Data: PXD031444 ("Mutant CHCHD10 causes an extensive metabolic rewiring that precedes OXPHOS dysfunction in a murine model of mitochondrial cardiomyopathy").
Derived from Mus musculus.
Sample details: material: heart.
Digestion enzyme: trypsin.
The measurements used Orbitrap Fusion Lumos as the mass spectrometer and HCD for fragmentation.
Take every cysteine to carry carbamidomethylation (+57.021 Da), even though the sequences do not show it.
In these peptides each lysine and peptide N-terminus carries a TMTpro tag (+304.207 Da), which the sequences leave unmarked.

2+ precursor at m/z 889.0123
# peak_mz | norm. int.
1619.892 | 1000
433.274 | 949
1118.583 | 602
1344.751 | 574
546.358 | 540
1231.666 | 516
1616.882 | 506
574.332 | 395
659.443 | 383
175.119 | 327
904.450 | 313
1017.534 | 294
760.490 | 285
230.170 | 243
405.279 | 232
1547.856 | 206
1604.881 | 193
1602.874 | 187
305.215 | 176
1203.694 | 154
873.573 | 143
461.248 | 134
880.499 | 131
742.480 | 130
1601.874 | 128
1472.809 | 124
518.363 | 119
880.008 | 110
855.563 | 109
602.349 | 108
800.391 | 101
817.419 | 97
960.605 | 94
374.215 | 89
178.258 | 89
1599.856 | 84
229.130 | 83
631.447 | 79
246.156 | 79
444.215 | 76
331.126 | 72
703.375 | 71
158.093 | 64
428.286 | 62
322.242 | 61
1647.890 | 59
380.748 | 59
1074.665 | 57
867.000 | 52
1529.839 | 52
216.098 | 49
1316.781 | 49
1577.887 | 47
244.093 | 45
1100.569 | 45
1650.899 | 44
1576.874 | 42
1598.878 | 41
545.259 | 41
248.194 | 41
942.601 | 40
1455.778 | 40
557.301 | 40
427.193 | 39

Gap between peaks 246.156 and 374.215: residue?
A residue mass of 128.059, that of glutamine (Q), matches the observed gap of 128.059.

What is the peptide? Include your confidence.
QLLTLSNELSQAR
How sure: firm, 99%

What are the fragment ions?
y1-NH3: 158.093
y1: 175.119
internal SQ: 216.098
y2-NH3: 229.130
internal NE: 244.093
y2: 246.156
whole tag: 305.215
internal SNE: 331.126
y3: 374.215
a1: 405.279
b1: 433.274
y4: 461.248
a2: 518.363
b2: 546.358
y5-NH3: 557.301
y5: 574.332
a3: 631.447
b3: 659.443
y6: 703.375
b4-H2O: 742.480
b4: 760.490
y7-NH3: 800.391
y7: 817.419
b5-H2O: 855.563
b5: 873.573
parent-H2O++: 880.008
parent-NH3++: 880.499
y8: 904.450
b6-H2O: 942.601
b6: 960.605
y9: 1017.534
y10-H2O: 1100.569
y10: 1118.583
b8: 1203.694
y11: 1231.666
b9: 1316.781
y12: 1344.751

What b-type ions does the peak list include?
b1, b2, b3, b4, b5, b6, b8 and b9.

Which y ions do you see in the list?
y1, y2, y3, y4, y5, y6, y7, y8, y9, y10, y11 and y12.